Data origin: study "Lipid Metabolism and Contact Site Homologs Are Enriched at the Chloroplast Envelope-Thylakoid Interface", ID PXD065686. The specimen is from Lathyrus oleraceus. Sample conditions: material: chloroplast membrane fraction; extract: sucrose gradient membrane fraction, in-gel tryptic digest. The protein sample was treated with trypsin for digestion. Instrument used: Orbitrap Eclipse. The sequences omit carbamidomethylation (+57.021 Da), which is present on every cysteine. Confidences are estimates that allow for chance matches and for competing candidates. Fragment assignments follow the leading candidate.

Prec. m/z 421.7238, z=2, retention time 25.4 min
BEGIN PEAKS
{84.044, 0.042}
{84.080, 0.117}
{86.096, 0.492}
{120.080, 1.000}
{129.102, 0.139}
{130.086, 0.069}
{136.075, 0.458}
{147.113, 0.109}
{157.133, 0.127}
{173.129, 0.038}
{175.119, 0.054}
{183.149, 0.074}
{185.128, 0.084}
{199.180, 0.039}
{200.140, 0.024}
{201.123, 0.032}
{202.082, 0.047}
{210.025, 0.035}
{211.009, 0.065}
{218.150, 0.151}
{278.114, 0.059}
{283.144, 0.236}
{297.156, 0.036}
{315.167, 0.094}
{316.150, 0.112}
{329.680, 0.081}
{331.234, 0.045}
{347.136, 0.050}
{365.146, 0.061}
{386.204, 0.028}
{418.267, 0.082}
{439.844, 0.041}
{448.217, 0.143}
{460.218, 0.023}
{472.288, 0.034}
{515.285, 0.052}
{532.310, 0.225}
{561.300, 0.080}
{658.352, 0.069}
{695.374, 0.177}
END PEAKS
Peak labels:
- 147.113: y1
- 218.150: y2
- 331.234: y3
- 418.267: y4
- 532.310: y5
- 695.374: y6
- 129.102: y1-18
- 130.086: y1-17
- 200.140: y2-18
- 201.123: y2-17
- 515.285: y5-17
- 283.144: a2
- 157.133: int. LA-28
- 185.128: int. LA
- 202.082: int. NS
- 278.114: int. YN
- 297.156: int. NSL-18
- 315.167: int. NSL
- 347.136: int. YNS-18
- 365.146: int. YNS
- 386.204: int. NSLA
- 84.080: K-17 immonium
- 86.096: L/I immonium
- 120.080: F immonium
- 136.075: Y immonium
Possible identities:
1) FYNSLAK, 0.99
Chemical formula: C40H59N9O11
Calculated monoisotopic mass: 841.4334 Da
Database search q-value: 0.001
Measured neutral mass: 841.433 Da